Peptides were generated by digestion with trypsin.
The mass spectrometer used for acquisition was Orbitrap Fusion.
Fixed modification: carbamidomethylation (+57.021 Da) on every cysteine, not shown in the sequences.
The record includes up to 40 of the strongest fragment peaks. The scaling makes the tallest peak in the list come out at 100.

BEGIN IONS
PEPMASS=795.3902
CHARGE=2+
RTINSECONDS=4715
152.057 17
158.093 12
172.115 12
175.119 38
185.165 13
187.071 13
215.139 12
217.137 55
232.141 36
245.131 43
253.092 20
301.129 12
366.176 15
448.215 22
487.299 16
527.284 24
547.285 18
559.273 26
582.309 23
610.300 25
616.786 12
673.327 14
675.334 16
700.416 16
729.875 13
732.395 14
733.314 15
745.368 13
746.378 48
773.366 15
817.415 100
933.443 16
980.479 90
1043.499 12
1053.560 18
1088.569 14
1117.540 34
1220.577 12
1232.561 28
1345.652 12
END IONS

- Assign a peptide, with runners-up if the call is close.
  MLLDHYAAQVSEGR [confident, 99%]

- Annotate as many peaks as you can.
  175.119 [y1]; 232.141 [y2]; 448.215 [y4]; 547.285 [y5]; 675.334 [y6]; 746.378 [y7]; 817.415 [y8]; 980.479 [y9]; 1117.540 [y10]; 559.273 [y10 2+]; 1232.561 [y11]; 616.786 [y11 2+]; 1345.652 [y12]; 673.327 [y12 2+]; 729.875 [y13 2+]; 245.131 [b2]; 610.300 [b5]; 773.366 [b6]; 1043.499 [b9]; 158.093 [y1-NH3]; 217.137 [a2]; 582.309 [a5]; 745.368 [a6]; 187.071 [internal EG]; 253.092 [internal DH]; 301.129 [internal HY]; 366.176 [internal LDH]

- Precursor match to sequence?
  Taking 795.3907 as the calculated m/z, the error equals -0.6 ppm.

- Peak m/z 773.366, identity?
  The peak at m/z 773.366 comes from b6, that is, the first 6 residues (MLLDHY), charge 1+.